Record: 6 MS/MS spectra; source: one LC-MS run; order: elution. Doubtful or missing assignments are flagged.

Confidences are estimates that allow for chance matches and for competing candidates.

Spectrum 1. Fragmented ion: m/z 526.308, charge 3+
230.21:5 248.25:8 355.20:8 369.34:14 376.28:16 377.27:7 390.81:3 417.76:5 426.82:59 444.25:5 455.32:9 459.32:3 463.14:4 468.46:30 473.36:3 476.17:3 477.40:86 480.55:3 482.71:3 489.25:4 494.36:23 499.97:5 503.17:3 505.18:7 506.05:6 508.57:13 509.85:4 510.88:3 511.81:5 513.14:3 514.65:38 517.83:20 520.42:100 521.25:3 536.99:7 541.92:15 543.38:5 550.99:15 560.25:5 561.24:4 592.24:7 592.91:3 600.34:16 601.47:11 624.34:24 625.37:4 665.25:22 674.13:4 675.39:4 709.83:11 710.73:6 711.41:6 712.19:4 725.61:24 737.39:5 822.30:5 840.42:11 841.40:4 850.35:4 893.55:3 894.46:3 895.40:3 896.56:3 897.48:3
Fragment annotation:
- y1, 376.28
- y3, 624.34
- y4, 725.61
- y5, 840.42
- y6²⁺, 489.25
- y7²⁺, 517.83
- b2, 444.25
- b3, 543.38
- b4, 600.34
- b5, 737.39
- b5²⁺, 369.34
- b6²⁺, 426.82
- b8²⁺, 550.99
- y2-H2O, 459.32
- b7-H2O²⁺, 468.46
- b8-H2O²⁺, 541.92
- y2 or b7²⁺, 477.40
- parent-H2O³⁺, 520.42
- y3 M+1, 625.37
- y5 M+1, 841.40
What it could be:
1. (tmt)-TLVGHDTFTK(tmt) 99%
Share of listed intensity explained: 61% | Termini: one end was not made by the enzyme

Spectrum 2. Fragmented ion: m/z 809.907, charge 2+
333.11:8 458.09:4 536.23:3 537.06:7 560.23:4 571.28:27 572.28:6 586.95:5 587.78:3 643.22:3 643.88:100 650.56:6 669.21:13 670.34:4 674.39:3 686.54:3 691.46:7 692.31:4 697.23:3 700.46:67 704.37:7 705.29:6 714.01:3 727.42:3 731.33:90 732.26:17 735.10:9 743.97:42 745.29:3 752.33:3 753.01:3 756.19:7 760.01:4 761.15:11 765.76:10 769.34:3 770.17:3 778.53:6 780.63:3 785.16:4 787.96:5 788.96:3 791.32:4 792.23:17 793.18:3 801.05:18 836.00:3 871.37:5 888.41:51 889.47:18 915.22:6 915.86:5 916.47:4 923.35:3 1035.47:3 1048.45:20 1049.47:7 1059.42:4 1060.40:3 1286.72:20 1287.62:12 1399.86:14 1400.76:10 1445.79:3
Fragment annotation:
- y3, 333.11
- y5, 560.23
- y7, 704.37
- y8, 791.32
- y9, 888.41
- y10, 1048.45
- b2, 458.09
- b3, 571.28
- b4, 731.33
- b8, 1059.42
- b10, 1286.72
- b11, 1399.86
- y9-NH3, 871.37
- parent-H2O²⁺, 801.05
- b3 M+1, 572.28
- b4 M+1, 732.26
- y9 M+1, 889.47
- y10 M+1, 1049.47
- b10 M+1, 1287.62
- b11 M+1, 1400.76
What it could be:
1. (tmt)-NNLC(cam)PSGSNIISN 99%
Share of listed intensity explained: 46% | Termini: one end was not made by the enzyme

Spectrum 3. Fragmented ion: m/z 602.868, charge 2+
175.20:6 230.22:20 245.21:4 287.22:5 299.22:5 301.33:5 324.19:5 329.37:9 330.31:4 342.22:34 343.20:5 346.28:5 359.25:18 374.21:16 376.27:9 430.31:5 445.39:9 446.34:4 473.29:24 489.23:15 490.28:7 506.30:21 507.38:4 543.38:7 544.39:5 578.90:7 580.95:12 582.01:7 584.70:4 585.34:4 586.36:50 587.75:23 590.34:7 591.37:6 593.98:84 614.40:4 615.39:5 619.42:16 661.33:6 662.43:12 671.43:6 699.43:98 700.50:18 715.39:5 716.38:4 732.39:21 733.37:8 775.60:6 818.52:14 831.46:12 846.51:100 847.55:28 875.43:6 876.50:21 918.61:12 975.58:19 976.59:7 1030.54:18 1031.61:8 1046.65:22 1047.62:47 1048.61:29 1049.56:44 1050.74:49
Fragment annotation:
- y1, 175.20
- y3, 359.25
- y4, 506.30
- y5, 619.42
- y6, 732.39
- y7, 831.46
- y8, 918.61
- b1, 287.22
- b2, 374.21
- b3, 473.29
- b4, 586.36
- b5, 699.43
- b6, 846.51
- b8, 1030.54
- y4-NH3, 489.23
- y6-NH3, 715.39
- a2, 346.28
- a3, 445.39
- a5, 671.43
- a6, 818.52
- parent-H2O²⁺, 593.98
- y4-NH3 M+1, 490.28
- y4 M+1, 507.38
- b5 M+1, 700.50
- y6 M+1, 733.37
- b6 M+1, 847.55
- b8 M+1, 1031.61
What it could be:
1. (tmt)-GSVLLFPSR 99%
Share of listed intensity explained: 57%

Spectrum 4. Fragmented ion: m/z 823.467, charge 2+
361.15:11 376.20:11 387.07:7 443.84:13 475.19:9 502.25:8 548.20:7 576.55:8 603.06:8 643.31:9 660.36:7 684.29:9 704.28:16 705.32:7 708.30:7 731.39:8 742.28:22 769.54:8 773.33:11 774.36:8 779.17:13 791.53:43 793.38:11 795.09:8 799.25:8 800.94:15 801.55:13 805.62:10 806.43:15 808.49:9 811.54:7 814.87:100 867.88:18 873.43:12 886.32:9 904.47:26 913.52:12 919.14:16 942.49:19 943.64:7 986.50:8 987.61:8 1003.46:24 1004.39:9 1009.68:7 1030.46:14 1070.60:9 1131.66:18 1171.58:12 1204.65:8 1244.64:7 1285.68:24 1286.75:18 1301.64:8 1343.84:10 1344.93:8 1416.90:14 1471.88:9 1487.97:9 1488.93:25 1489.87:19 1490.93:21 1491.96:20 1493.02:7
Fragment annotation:
- y5, 643.31
- y6, 742.28
- y8, 942.49
- y9, 1070.60
- y10, 1171.58
- y11, 1285.68
- b1, 361.15
- b2, 475.19
- b4, 704.28
- b5, 791.53
- b6, 904.47
- b7, 1003.46
- b8, 1131.66
- b9, 1244.64
- b11, 1471.88
- b5-H2O, 773.33
- b6-H2O, 886.32
- b7-NH3, 986.50
- a3, 548.20
- parent-H2O²⁺, 814.87
- b4 M+1, 705.32
- y8 M+1, 943.64
- b7 M+1, 1004.39
- y11 M+1, 1286.75
What it could be:
1. (tmt)-MNTQSIVQLVQR 99%
Share of listed intensity explained: 49% | Termini: one end was not made by the enzyme

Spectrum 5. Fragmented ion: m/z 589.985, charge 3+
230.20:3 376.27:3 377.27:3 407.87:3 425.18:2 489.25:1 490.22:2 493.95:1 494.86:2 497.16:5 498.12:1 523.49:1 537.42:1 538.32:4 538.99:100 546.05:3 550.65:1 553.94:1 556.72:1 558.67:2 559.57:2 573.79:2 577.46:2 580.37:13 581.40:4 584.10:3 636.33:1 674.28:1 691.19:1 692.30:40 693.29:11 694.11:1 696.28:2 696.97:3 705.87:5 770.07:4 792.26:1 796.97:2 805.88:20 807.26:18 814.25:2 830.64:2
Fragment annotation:
- y1, 376.27
- y3, 580.37
- y5²⁺, 407.87
- y7²⁺, 538.99
- b3, 577.46
- b4, 692.30
- parent-H2O³⁺, 584.10
- y3 M+1, 581.40
- b4 M+1, 693.29
What it could be:
1. (tmt)-FLSDVYPDGFK(tmt) with a sodium ion in place of a proton (+21.982 Da); the site is not settled 90%

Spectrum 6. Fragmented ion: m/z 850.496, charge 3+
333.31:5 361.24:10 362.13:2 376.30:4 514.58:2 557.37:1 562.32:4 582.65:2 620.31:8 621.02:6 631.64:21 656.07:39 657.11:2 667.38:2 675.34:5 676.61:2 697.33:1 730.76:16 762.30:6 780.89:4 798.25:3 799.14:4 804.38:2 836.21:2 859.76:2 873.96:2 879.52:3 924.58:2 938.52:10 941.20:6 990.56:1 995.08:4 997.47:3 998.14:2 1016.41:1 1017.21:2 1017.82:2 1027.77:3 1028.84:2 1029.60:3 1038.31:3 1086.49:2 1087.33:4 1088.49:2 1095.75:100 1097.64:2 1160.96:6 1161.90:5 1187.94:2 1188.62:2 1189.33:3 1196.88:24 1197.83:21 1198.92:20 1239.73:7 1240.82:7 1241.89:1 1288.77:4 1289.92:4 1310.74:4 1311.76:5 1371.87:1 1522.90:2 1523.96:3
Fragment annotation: no ion series assigned
What it could be: unassigned

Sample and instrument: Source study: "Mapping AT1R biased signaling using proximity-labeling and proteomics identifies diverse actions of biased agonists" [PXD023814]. Taxon: Homo sapiens. Doxycycline-induced AT1R-APEX cells, biotin-phenol/H2O2 labeling, TCA precipitation, streptavidin enrichment, LysC/trypsin on-bead digestion, SL-TMT labeling and pooling, Sep-Pak C18; Orbitrap Fusion / Fusion Lumos LC-MS/MS. Sample details: material: cells (streptavidin-enriched proximity-labeled proteins); genotype: doxycycline-inducible AT1R-APEX overexpression; extract: biotin-streptavidin enrichment; method: TMT multiplexed labeling, Orbitrap. Proteins were digested with trypsin. The peptide ions were fragmented by CID. Fragment masses are of low resolution, good to about 0.5 m/z.